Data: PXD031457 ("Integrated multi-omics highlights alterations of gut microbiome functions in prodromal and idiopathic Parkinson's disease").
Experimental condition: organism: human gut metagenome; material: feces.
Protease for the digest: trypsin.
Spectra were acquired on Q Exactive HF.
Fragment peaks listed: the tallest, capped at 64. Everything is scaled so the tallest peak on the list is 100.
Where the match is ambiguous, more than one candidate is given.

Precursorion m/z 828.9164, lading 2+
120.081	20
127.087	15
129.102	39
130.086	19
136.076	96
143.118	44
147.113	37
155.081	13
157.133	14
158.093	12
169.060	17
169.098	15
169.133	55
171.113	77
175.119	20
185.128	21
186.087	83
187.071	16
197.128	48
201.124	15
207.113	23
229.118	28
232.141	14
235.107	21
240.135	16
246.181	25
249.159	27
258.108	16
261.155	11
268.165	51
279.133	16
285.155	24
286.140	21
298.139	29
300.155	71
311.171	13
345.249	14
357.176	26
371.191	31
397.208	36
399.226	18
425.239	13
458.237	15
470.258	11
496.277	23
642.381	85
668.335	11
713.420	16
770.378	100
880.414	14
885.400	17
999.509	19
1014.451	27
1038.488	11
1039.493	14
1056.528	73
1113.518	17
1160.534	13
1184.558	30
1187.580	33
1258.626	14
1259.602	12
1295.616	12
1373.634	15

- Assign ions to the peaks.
  147.113 (y1 +K), 246.181 (y2 +V), 345.249 (y3 +V), 642.381 (y6 +PAE), 713.420 (y7 +A), 999.509 (y10 +GDN), 1056.528 (y11 +G), 1187.580 (y12 +M), 1373.634 (y14 +DA), 171.113 (b2 +VA), 399.226 (b4 +LD), 470.258 (b5 +A), 129.102 (y1-H2O), 130.086 (y1-NH3), 770.378 (y16-H2O^2+), 143.118 (a2), 240.135 (int(APA)), 298.139 (int(PAE)), 300.155 (int(ALD)), 371.191 (int(ALDA)), 397.208 (int(PAEV)), 496.277 (int(PAEVV))

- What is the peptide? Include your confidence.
  VALDAMGGDNAPAEVVK (99%)

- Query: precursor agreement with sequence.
  The mass error is -0.4 ppm, as the calculated m/z is 828.9167.